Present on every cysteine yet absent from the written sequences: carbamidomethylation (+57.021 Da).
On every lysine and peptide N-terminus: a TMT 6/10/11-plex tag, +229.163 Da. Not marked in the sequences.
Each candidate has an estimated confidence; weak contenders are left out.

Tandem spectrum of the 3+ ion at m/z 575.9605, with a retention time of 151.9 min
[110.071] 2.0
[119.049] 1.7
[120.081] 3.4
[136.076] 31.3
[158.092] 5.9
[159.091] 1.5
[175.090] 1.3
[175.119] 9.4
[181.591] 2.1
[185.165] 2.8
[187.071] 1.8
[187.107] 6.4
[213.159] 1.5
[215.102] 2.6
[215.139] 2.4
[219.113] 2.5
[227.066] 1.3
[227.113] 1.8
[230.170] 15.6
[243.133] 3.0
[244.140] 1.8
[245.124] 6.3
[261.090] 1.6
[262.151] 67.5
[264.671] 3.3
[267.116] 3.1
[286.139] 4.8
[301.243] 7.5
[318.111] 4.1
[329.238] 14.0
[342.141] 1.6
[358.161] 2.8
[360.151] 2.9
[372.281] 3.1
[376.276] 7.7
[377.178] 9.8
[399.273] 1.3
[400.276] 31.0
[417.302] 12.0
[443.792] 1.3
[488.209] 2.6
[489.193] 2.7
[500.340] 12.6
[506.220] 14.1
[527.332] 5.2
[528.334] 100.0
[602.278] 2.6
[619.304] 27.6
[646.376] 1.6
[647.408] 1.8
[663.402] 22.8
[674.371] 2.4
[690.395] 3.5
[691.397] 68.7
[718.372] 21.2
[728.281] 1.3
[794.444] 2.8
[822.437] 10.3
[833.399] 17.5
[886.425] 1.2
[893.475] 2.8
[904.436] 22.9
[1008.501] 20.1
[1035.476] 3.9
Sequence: VAQYMADVLEDSR
Probability: 0.99
PTMs: only the fixed ones; Monoisotopic mass: 1724.8606 Da; Share of listed intensity explained: 90%
Peak annotations: {"Imm-Y": 136.076, "y1-NH3": 158.092, "y1": 175.119, "internal VL-CO": 185.165, "internal AD": 187.071, "internal DV-CO": 187.107, "internal VL": 213.159, "internal DV": 215.102, "internal LE-CO": 215.139, "whole tag": 230.170, "internal LE": 243.133, "y2-H2O": 244.140, "y2-NH3": 245.124, "y2": 262.151, "internal ADV": 286.139, "a1": 301.243, "internal MAD": 318.111, "b1": 329.238, "internal LED": 358.161, "y3-NH3": 360.151, "a2": 372.281, "y3": 377.178, "b2": 400.276, "y4-H2O": 488.209, "y4-NH3": 489.193, "a3": 500.340, "y4": 506.220, "b3": 528.334, "y5-NH3": 602.278, "y5": 619.304, "a4": 663.402, "b4-NH3": 674.371, "b4": 691.397, "y6": 718.372, "a5": 794.444, "b5": 822.437, "y7": 833.399, "y8-H2O": 886.425, "b6": 893.475, "y8": 904.436, "b7": 1008.501, "y9": 1035.476}

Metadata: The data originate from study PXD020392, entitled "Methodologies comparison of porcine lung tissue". The sample is from Sus scrofa domesticus. Lung proteins extracted by boiling in SDS/NP-40 lysis buffer, BCA and in-gel quantitation, TMT 11-plex labelling, peptide fractionation, Orbitrap LC-MS with MS2, SPS-MS3 or RTS-MS3 acquisition. Proteolysis: trypsin. Note that the data were acquired on Orbitrap Fusion Lumos with HCD fragmentation.